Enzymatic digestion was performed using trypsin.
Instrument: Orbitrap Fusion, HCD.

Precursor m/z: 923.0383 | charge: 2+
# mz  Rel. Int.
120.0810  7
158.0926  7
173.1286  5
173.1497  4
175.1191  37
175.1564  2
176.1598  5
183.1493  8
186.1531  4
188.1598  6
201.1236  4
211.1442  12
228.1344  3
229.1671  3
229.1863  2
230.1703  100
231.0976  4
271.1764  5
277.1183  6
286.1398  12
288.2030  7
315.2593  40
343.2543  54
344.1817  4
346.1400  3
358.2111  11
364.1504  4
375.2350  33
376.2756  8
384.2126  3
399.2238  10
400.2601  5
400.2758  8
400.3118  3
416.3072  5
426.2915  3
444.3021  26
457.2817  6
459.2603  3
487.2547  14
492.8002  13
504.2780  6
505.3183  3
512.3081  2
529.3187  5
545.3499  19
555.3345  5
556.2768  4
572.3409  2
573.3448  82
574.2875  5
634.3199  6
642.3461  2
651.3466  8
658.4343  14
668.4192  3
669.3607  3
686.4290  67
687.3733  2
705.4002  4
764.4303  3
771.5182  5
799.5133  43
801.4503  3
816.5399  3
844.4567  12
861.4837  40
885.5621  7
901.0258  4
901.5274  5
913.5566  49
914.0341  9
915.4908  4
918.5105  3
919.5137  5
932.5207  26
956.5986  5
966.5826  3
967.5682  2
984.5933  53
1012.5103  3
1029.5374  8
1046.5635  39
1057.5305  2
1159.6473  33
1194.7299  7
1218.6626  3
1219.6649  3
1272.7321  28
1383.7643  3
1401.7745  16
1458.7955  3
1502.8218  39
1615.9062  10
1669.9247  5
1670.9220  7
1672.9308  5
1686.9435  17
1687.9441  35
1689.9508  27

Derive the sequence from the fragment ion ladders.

The neutral mass calculated from the precursor m/z 923.0383 and charge 2+ is 1844.062 Da.

y ladder, read from the C-terminal end, beginning with water plus a proton (19.018):
y1 175.1191: +156.1013 = R
y2 288.2030: +113.0839 = L/I
y3 375.2350: +87.0320 = S
y4 504.2780: +129.0430 = E
y5 651.3466: +147.0686 = F
y6 764.4303: +113.0837 = L/I
y7 861.4837: +97.0534 = P
y8 932.5207: +71.0370 = A
y9 1046.5635: +114.0428 = N
y10 1159.6473: +113.0838 = L/I
y11 1272.7321: +113.0848 = L/I
y12 1401.7745: +129.0424 = E
y13 1502.8218: +101.0473 = T
From the last y ion to the intact peptide (MH+): 342.25 = L/I with the terminal +229.16

b series, N-terminal residue first, counted from a proton (1.007):
b1 343.2543: +342.2470 = L/I with the terminal +229.16
b2 444.3021: +101.0478 = T
b3 573.3448: +129.0427 = E
b4 686.4290: +113.0842 = L/I
b5 799.5133: +113.0843 = L/I
b6 913.5566: +114.0433 = N
b7 984.5933: +71.0367 = A
b9 1194.7299: +210.1366 = a gap (could be L/I + P, in either order)

Assigned peptide [+229.1629]-LTELLNAPLFESLR, theoretical mass 1844.061 Da. Telling L from I takes more than these masses.

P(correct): 0.99
Matched peaks: {"175.12": "y1", "288.20": "y2", "375.24": "y3", "504.28": "y4", "651.35": "y5", "764.43": "y6", "861.48": "y7", "932.52": "y8", "1046.56": "y9", "1159.65": "y10", "1272.73": "y11", "1401.77": "y12", "1502.82": "y13", "343.25": "b1", "444.30": "b2", "573.34": "b3", "686.43": "b4", "799.51": "b5", "913.56": "b6", "984.59": "b7", "1194.73": "b9", "158.09": "y1-17", "271.18": "y2-17", "358.21": "y3-17", "487.25": "y4-17", "634.32": "y5-17", "844.46": "y7-17", "915.49": "y8-17", "1029.54": "y9-17", "1383.76": "y12-18", "426.29": "b2-18", "555.33": "b3-18", "668.42": "b4-18", "966.58": "b7-18", "967.57": "b7-17", "315.26": "a1", "416.31": "a2", "545.35": "a3", "658.43": "a4", "771.52": "a5", "885.56": "a6", "956.60": "a7", "914.03": "prec-18^2+", "173.13": "internal SL-28", "183.15": "internal PL-28", "201.12": "internal SL", "211.14": "internal PL", "228.13": "internal LN", "231.10": "internal TE", "277.12": "internal FE", "344.18": "internal TEL", "346.14": "internal FES-18", "364.15": "internal FES", "574.29": "internal PLFES", "687.37": "internal PLFESL", "120.08": "Imm-F", "230.17": "whole tag"}